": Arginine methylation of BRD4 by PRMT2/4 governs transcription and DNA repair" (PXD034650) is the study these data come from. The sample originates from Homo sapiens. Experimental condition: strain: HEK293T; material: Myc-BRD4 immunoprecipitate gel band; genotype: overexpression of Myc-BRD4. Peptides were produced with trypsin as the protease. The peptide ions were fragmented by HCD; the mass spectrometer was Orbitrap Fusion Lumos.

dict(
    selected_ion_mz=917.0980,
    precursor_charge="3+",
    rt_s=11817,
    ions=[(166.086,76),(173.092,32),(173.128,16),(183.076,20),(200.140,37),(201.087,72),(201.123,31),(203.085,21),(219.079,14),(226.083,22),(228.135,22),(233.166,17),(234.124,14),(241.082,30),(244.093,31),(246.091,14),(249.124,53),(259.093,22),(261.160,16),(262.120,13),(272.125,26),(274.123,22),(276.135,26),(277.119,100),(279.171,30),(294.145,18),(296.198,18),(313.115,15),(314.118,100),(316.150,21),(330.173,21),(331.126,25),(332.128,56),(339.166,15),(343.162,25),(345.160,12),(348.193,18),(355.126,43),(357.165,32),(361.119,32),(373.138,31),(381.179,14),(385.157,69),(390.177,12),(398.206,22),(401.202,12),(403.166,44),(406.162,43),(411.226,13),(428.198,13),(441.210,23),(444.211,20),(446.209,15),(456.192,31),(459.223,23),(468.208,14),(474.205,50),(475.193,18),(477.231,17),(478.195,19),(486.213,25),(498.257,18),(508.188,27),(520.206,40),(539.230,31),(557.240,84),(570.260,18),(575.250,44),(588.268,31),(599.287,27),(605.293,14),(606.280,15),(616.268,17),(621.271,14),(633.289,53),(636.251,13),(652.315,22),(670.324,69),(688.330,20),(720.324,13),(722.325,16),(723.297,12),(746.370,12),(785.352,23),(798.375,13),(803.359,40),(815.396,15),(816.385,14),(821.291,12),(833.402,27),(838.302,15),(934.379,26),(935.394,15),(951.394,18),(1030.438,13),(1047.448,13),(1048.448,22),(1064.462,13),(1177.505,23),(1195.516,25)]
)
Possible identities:
1) EAMAATIDMNFQSDLLSIFEENLF (prob. 99%)
Mods: none
Molecular formula: C122H185N27O41S2
Theoretical neutral mass: 2748.2663 Da
Precursor mass error: +2.1 ppm
Explained intensity: 53%
Bond coverage: 12 of 23
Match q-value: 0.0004
Taxon: Homo sapiens
Precursor neutral mass: 2748.272 Da
Fragment ions:
* 166.086 = y1
* 173.092 = a2
* 183.076 = b2-H2O
* 201.087 = b2
* 261.160 = y2-H2O
* 274.123 = internal AMA
* 279.171 = y2
* 313.115 = internal QSD-H2O
* 314.118 = b3-H2O
* 316.150 = internal SDL
* 331.126 = internal QSD
* 332.128 = b3
* 345.160 = internal AMAA
* 348.193 = internal SIF
* 355.126 = internal EEN-H2O
* 361.119 = internal DMN
* 373.138 = internal EEN
* 385.157 = b4-H2O
* 390.177 = internal NFQ
* 401.202 = internal ATID
* 403.166 = b4
* 406.162 = internal FEE
* 444.211 = internal QSDL
* 446.209 = a5
* 456.192 = b5-H2O
* 474.205 = b5
* 478.195 = internal FQSD
* 508.188 = internal DMNF
* 520.206 = internal FEEN
* 557.240 = b6-H2O
* 575.250 = b6
* 633.289 = y5-H2O
* 670.324 = b7-H2O
* 688.330 = b7
* 785.352 = b8-H2O
* 798.375 = y6
* 803.359 = b8
* 1030.438 = b10-H2O
* 1048.448 = b10
* 1177.505 = b11-H2O
* 1195.516 = b11